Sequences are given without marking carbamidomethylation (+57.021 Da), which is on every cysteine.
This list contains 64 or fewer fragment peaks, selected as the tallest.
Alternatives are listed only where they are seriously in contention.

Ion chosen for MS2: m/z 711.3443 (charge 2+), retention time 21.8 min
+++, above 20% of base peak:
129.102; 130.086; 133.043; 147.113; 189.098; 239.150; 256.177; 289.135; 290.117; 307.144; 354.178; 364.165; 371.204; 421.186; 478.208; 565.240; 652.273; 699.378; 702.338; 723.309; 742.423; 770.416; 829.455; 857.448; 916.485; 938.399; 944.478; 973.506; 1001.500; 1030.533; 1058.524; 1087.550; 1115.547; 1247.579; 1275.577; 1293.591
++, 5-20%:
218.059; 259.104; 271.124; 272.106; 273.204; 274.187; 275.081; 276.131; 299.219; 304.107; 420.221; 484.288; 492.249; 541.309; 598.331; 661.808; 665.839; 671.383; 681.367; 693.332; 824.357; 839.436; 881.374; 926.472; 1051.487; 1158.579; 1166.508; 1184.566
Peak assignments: y1-H2O = 129.102 | y1-NH3 = 130.086 | Imm-C(cam) = 133.043 | y1 = 147.113 | GC internal = 218.059 | b2-NH3 = 239.150 | b2 = 256.177 | SGGG internal = 259.104 | GGC internal = 275.081 | y2-H2O = 289.135 | y2-NH3 = 290.117 | y2 = 307.144 | b3-NH3 = 354.178 | y3 = 364.165 | b3 = 371.204 | b9-H2O^2 = 420.221 | y4 = 421.186 | y5 = 478.208 | b4 = 484.288 | b11-H2O^2 = 492.249 | b5 = 541.309 | y6 = 565.240 | b6 = 598.331 | y7 = 652.273 | y14^2 = 661.808 | a7 = 671.383 | b7-H2O = 681.367 | b7 = 699.378 | precursor-H2O^2 = 702.338 | y8 = 723.309 | a8 = 742.423 | b8 = 770.416 | y9 = 824.357 | a9 = 829.455 | b9-H2O = 839.436 | b9 = 857.448 | y10 = 881.374 | a10 = 916.485 | b10-H2O = 926.472 | y11 = 938.399 | b10 = 944.478 | a11 = 973.506 | b11 = 1001.500 | a12 = 1030.533 | y12 = 1051.487 | b12 = 1058.524 | a13 = 1087.550 | b13 = 1115.547 | y13 = 1166.508 | a14 = 1247.579 | b14 = 1275.577
Candidate sequences:
1. VRDLGGTASSGGGCK | 99%
Precursor mass error: +0.8 ppm
Backbone bonds with an ion: 14 of 14
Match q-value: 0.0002
Protein match: Uncharacterized protein (TDE_2708, Q73J68)
Protein positions: 1007-1021
Protein's organism: Treponema denticola

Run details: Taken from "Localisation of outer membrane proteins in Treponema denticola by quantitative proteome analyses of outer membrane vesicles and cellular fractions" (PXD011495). Sample origin: Treponema denticola ATCC 35405. Recorded for this sample: strain: ATCC 35405. Protease used: trypsin. Acquisition was done on Q Exactive.